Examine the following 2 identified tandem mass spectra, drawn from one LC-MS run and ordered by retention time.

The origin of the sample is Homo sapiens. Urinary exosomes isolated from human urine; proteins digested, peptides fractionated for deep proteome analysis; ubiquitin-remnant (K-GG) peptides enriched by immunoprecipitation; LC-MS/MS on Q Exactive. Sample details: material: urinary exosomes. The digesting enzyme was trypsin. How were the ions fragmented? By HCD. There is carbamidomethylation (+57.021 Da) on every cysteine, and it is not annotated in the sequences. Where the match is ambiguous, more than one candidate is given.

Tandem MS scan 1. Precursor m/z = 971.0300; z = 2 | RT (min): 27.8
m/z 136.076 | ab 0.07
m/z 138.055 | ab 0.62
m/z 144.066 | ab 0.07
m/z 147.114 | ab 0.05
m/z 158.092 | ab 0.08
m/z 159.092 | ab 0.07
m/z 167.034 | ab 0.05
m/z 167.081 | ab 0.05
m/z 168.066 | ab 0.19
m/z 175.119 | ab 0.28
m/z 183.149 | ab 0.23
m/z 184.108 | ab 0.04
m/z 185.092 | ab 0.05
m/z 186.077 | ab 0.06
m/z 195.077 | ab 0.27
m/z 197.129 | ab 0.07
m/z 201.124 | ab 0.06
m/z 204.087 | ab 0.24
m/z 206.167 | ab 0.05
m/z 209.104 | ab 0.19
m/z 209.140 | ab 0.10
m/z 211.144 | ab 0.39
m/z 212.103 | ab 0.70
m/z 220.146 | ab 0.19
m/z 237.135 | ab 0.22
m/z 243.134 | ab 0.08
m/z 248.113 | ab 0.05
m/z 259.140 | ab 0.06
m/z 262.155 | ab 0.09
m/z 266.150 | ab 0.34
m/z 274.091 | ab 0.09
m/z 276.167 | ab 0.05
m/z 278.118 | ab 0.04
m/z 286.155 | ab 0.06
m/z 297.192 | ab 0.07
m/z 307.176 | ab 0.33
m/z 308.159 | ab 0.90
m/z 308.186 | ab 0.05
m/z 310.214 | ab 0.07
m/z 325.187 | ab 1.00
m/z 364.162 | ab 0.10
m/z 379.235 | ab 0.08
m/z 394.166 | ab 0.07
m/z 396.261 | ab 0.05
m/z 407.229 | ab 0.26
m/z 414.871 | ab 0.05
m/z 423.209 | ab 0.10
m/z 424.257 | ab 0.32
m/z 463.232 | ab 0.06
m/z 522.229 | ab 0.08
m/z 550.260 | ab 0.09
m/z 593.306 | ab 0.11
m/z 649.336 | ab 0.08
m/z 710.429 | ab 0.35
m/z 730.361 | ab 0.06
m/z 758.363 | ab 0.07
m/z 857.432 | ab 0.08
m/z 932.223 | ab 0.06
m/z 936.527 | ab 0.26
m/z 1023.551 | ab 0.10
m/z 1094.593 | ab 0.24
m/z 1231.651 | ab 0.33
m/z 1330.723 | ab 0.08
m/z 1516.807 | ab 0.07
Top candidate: NPLVWVHASPEHVVVTR as its M+1 isotope
Probability correct: 90%
PTMs: none; Cleavages seen: 11 of 16; Organism: Homo sapiens
Annotation: 158.092 y1-17 | 159.092 imm(W) | 167.081 internal-SP-18 | 175.119 y1 | 183.149 internal-PL-28 | 184.108 a2 | 185.092 internal-SP | 195.077 b2-17 | 201.124 internal-VT | 209.104 internal-HA | 209.140 internal-VH-28 | 211.144 internal-PL | 212.103 b2 | 237.135 internal-VH | 259.140 y2-17 | 276.167 y2 | 286.155 internal-VW | 297.192 a3 | 307.176 b3-18 | 308.159 b3-17 | 310.214 internal-PLV | 325.187 b3 | 364.162 internal-PEH | 396.261 a4 | 407.229 b4-17 | 424.257 b4 | 463.232 internal-PEHV | 593.306 b5-17 | 710.429 y6 | 936.527 y8 | 1023.551 y9 | 1094.593 y10 | 1231.651 y11 | 1330.723 y12 | 1516.807 y13

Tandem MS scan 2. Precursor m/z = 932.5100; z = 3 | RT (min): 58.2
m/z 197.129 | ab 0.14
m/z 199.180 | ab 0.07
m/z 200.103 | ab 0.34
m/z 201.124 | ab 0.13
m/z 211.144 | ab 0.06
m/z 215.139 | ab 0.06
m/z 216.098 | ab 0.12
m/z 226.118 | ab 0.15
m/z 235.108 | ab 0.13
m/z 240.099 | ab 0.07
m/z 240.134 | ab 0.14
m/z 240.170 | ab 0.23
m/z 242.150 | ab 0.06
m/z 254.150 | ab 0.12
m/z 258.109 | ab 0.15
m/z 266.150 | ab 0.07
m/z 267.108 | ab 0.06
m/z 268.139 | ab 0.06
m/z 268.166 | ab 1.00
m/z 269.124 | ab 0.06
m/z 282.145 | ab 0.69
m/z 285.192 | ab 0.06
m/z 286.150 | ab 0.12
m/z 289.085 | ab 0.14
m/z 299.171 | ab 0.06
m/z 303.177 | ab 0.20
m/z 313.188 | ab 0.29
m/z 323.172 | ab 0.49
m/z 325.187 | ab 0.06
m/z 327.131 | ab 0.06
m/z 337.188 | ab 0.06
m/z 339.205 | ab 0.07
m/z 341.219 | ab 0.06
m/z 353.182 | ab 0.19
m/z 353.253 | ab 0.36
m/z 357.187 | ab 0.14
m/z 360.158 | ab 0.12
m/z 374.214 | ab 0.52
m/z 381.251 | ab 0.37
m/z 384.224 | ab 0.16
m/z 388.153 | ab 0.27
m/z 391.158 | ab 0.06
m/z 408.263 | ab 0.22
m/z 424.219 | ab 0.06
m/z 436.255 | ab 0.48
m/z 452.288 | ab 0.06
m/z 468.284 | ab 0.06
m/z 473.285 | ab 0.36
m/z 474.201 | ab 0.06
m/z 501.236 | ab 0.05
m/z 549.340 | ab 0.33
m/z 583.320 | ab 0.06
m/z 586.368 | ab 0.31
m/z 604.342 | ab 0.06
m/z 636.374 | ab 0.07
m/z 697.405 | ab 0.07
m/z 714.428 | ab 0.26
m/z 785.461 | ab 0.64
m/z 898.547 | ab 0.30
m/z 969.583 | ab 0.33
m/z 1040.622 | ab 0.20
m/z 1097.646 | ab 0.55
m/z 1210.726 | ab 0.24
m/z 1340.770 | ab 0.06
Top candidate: [Carbamyl]-AAPAPGLISVFSSSQELGAALAQLVAQR
Probability correct: 90%
PTMs: carbamylation on the N-terminus; Cleavages seen: 11 of 27; Organism: Homo sapiens
Annotation: 200.103 internal-GAA | 226.118 internal-APG | 240.134 internal-APA | 242.150 internal-LGA | 266.150 internal-PAP | 268.166 internal-PGL | 286.150 y2-17 | 299.171 internal-VAQ | 303.177 y2 | 313.188 internal-LAQ | 323.172 internal-PAPG | 337.188 internal-APAP | 339.205 internal-APGL | 341.219 internal-QLV | 357.187 y3-17 | 374.214 y3 | 381.251 internal-PGLI | 384.224 internal-ALAQ | 436.255 internal-PAPGL | 468.284 internal-PGLIS | 473.285 y4 | 549.340 internal-PAPGLI | 586.368 y5 | 697.405 y6-17 | 714.428 y6 | 785.461 y7 | 898.547 y8 | 969.583 y9 | 1040.622 y10 | 1097.646 y11 | 1210.726 y12